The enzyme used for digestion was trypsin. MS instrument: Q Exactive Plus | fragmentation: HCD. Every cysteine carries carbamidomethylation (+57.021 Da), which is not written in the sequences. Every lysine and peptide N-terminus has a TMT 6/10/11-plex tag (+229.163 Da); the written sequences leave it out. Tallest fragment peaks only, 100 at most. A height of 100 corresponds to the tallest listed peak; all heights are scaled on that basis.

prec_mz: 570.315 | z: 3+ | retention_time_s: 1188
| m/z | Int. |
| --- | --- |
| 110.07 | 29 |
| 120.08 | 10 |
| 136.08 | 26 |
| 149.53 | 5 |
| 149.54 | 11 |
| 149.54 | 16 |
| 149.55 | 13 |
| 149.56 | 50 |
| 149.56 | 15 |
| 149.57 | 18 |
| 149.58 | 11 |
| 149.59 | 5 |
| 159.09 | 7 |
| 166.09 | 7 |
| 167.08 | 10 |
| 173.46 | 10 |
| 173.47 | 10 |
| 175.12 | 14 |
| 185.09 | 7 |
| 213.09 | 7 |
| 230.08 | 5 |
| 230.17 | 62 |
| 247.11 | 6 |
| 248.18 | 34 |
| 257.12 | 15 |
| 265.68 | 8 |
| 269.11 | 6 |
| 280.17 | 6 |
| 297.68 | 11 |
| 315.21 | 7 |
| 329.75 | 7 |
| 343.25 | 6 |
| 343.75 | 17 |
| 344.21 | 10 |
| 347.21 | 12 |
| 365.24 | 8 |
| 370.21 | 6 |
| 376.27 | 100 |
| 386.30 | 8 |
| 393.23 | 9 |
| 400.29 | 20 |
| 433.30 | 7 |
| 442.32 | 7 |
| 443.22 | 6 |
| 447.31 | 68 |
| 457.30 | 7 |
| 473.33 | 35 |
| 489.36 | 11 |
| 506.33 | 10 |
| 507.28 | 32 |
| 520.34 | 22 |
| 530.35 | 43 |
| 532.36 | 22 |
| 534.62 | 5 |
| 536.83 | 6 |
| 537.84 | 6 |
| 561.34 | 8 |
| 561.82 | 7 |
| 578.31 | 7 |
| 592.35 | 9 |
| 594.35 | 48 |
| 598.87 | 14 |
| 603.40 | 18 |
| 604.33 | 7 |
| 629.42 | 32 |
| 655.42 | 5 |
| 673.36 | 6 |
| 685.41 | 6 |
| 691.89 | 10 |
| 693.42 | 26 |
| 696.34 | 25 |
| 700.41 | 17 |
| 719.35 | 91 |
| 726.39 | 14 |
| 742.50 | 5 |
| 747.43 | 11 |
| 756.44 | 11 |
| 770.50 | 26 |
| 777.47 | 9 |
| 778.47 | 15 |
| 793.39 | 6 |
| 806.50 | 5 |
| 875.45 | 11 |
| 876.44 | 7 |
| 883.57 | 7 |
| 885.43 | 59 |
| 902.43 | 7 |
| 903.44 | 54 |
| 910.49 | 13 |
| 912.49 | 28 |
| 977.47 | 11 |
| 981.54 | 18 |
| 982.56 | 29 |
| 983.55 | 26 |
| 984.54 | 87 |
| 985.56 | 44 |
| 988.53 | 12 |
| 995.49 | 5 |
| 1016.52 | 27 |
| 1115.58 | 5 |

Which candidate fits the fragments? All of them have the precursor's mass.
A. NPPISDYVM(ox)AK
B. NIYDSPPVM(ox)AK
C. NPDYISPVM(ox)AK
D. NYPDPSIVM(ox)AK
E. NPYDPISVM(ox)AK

NYPDPSIVM(ox)AK (D).

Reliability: almost certain
Interpreted peaks:
- y1, 376.27
- y2, 447.31
- y3, 594.35
- y3^2+, 297.68
- y4, 693.42
- y4^2+, 347.21
- y5, 806.50
- b1, 344.21
- b2, 507.28
- b3, 604.33
- b4, 719.35
- b6, 903.44
- b7, 1016.52
- b8, 1115.58
- y3-CH4SO, 530.35
- y3-CH4SO^2+, 265.68
- y4-CH4SO, 629.42
- y4-CH4SO^2+, 315.21
- y5-CH4SO, 742.50
- b6-H2O, 885.43
- a6, 875.45
- a7, 988.53
- imm Y, 136.08
- tag ion, 230.17
Another precursor seems to contribute: SSYEPTTIAGVK [z=3] - y3 532.36, y4 603.40, b4 696.34, b5 793.39, b7 995.49